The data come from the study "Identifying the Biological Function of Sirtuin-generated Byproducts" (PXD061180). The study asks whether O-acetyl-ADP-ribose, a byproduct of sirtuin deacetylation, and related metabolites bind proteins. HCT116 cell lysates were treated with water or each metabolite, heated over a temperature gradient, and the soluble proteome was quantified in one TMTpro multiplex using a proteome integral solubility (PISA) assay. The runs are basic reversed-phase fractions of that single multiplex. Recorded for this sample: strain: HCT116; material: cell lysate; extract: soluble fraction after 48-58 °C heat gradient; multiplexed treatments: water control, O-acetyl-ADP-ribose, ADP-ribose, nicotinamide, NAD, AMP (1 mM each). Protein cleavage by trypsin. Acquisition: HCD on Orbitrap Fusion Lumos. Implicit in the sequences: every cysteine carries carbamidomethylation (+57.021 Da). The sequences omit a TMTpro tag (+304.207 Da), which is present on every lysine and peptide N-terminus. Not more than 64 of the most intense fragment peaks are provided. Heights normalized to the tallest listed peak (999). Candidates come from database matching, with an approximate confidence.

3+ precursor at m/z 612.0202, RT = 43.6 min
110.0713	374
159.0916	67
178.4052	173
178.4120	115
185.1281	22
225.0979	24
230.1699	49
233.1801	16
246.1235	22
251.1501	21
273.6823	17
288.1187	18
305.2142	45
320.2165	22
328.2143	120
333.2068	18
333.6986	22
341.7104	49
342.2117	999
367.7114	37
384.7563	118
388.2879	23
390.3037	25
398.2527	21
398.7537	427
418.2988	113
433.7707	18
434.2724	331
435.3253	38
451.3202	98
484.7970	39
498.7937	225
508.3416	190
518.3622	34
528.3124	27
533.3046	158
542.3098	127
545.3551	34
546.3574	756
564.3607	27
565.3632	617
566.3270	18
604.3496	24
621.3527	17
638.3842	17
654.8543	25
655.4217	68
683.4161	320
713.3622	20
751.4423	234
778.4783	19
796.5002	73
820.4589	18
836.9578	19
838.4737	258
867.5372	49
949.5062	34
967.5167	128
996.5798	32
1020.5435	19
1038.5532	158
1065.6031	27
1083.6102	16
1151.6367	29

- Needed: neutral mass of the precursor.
  Neutral mass = 3 × (m/z − 1.00728) = 1833.039 Da.

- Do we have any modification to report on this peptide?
  No.

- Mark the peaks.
  110.0713: imm H, 159.0916: imm W, 185.1281: int(LA), 251.1501: int(HL), 288.1187: int(AES), 305.2142: intact tag, 333.2068: b(3)-H2O++, 333.6986: b(3)-NH3++, 342.2117: b(3)++, 367.7114: y(4)-NH3++, 390.3037: a(1), 398.7537: b(4)++, 418.2988: b(1), 434.2724: b(5)++, 451.3202: y(1), 498.7937: b(6)++, 508.3416: y(2), 518.3622: a(2), 533.3046: b(7)-H2O++, 542.3098: b(7)++, 546.3574: b(2), 565.3632: y(3), 654.8543: b(9)-H2O++, 655.4217: a(3), 683.4161: b(3), 751.4423: y(4), 796.5002: b(4), 820.4589: y(5)-H2O, 838.4737: y(5), 867.5372: b(5), 949.5062: y(6)-H2O, 967.5167: y(6), 996.5798: b(6), 1020.5435: y(7)-H2O, 1038.5532: y(7), 1065.6031: b(7)-H2O, 1083.6102: b(7), 1151.6367: y(8)

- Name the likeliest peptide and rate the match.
  LQHLAESWGGK, almost certain

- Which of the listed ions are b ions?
  b1, b2, b3, b4, b5, b6 and b7.

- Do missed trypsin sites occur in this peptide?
  None.